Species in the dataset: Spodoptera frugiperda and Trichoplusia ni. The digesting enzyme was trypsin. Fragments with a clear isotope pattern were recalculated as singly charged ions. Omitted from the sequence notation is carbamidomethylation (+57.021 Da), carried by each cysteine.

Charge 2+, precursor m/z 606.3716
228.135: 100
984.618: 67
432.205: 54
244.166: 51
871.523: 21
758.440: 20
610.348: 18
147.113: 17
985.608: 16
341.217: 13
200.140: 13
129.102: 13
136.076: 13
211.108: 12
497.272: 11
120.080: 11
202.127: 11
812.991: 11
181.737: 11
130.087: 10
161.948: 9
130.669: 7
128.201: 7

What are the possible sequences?
VQILSNISIPK 0.99

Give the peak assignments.
y1-H2O at 129.102; y1-NH3 at 130.087; y1 at 147.113; a2 at 200.140; b2-NH3 at 211.108; b2 at 228.135; y2 at 244.166; b3 at 341.217; y7 at 758.440; y8 at 871.523; y9 at 984.618

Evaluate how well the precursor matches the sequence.
The error is +0.1 ppm relative to the theoretical m/z of 606.3715.